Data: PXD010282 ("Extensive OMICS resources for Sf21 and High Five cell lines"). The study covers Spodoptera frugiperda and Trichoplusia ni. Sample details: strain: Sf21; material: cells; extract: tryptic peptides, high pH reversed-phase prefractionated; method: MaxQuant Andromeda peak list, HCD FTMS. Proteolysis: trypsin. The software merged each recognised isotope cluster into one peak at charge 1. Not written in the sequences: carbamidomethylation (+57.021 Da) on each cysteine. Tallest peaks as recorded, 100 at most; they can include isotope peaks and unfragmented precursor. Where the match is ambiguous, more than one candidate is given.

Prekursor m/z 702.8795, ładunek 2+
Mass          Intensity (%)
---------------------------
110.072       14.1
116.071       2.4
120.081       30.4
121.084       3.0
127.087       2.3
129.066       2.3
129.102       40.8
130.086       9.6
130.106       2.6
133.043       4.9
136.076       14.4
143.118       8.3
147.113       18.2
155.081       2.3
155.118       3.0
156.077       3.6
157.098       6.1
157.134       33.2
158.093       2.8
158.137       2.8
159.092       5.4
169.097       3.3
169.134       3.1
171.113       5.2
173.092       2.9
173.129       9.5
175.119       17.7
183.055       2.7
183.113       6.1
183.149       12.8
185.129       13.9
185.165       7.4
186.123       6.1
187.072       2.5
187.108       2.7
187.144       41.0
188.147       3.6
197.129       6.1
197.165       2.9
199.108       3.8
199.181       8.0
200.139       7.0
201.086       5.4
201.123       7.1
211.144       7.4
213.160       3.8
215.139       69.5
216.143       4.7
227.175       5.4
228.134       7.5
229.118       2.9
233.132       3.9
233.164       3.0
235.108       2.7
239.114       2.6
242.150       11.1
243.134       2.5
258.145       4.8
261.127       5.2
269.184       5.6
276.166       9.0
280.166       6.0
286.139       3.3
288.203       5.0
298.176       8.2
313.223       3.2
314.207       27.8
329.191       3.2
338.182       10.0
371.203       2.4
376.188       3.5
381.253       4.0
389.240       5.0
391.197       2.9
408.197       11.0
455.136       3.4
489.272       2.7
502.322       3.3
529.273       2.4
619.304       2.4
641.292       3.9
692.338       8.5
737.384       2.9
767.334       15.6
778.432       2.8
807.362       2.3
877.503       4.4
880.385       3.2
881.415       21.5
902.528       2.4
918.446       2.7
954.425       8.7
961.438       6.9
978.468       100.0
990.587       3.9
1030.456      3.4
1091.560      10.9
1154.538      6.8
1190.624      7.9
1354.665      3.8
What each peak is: 136.076 Imm-Y; 158.093 y1-NH3; 159.092 Imm-W; 175.119 y1; 183.149 int LP-CO; 185.165 int LV-CO; 187.144 a2; 188.147 a2 iso1; 197.129 b2-H2O; 201.123 int VE-CO; 211.144 int LP; 213.160 int LV; 215.139 b2; 216.143 b2 iso1; 229.118 int VE; 314.207 b3; 338.182 y2; 641.292 int PPW(+31.99)VE; 767.334 y5-NH3; 881.415 y6; 961.438 y7-NH3; 978.468 y7; 1091.560 y8; 1190.624 y9
Putative IDs:
* TLVLPPW(+31.99)VEYR (0.85)
Mass error: -0.3 ppm; Share of listed intensity explained: 47%; Backbone bonds with an ion: 6 of 10; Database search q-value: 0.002; Neutral mass: 1403.744 Da; Stretches of unproven order: T1-L2, P6-E9